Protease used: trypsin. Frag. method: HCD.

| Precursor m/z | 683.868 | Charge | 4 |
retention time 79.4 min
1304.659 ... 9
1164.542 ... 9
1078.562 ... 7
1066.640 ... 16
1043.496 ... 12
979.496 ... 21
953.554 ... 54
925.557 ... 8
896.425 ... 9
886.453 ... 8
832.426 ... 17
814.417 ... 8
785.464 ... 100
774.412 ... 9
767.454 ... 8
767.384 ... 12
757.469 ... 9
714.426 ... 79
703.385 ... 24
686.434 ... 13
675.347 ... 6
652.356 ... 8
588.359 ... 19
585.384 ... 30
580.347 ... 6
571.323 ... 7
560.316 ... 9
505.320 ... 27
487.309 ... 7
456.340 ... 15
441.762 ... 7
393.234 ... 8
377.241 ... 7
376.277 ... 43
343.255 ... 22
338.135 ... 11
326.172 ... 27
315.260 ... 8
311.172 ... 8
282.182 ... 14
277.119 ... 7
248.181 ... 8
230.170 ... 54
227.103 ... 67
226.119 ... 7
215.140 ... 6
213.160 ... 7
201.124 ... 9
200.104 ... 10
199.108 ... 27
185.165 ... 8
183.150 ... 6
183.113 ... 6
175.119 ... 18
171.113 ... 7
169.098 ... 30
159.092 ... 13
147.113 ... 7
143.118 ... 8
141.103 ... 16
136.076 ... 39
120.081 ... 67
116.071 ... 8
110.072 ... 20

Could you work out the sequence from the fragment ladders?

Given a precursor m/z of 683.868 and a charge of 4+, the neutral mass equals 2731.443 Da.

The y series is read from the C-terminus and starts from water plus a proton (19.018):
y1 376.277: +357.259 = K(+229.16)
y2 505.320: +129.043 = E
y3 652.356: +147.036 = M(+15.99)
y4 767.384: +115.028 = D
y5 896.425: +129.041 = E
y6 1043.496: +147.071 = F
Intact peptide (MH+) less the final y ion: 1688.95 = unidentified residues

b-ion ladder, read starting at the N-terminus, from a single proton (1.007):
b1 343.255: +342.248 = L/I with the terminal +229.16
b2 456.340: +113.085 = L/I
b3 585.384: +129.044 = E
b4 714.426: +129.042 = E
b5 785.464: +71.038 = A
b7 953.554: +168.090 = a gap, perhaps A + P
b8 1066.640: +113.086 = L/I

The complement of y 1043.496 lies 623.32 from b 1066.640: unidentified residues

Together the steps give [+229.1629]-LLEEA<168.090>L<623.32>FEDM[+15.9949]EK[+229.1629], with each open stretch written as its mass. Each L may be isoleucine.

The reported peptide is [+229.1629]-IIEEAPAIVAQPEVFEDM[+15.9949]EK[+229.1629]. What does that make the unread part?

168.090: PA, 168.090 by calculation
623.32: VAQPEV, 623.328 by calculation
The whole peptide comes to 2731.440 Da, against 2731.443 measured.

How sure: very high, 99%
Peak assignments: 120.081 [Imm-F]; 141.103 [AP-CO internal]; 143.118 [VA-CO internal]; 169.098 [AP internal]; 171.113 [VA internal]; 185.165 [IV-CO internal]; 199.108 [PE-CO internal]; 200.104 [AQ internal]; 213.160 [IV internal]; 226.119 [QP internal]; 227.103 [PE internal]; 230.170 [cleaved tag]; 277.119 [FE internal]; 282.182 [PAI internal]; 315.260 [a1]; 326.172 [PEV internal]; 343.255 [b1]; 376.277 [y1]; 456.340 [b2]; 487.309 [y2-H2O]; 505.320 [y2]; 580.347 [PAIVAQ internal]; 585.384 [b3]; 588.359 [y3-CH4SO]; 652.356 [y3]; 686.434 [a4]; 703.385 [y4-CH4SO]; 714.426 [b4]; 757.469 [a5]; 767.384 [y4]; 767.454 [b5-H2O]; 785.464 [b5]; 832.426 [y5-CH4SO]; 896.425 [y5]; 925.557 [a7]; 953.554 [b7]; 979.496 [y6-CH4SO]; 1043.496 [y6]; 1066.640 [b8]; 1078.562 [y7-CH4SO]; 1304.659 [y9-CH4SO]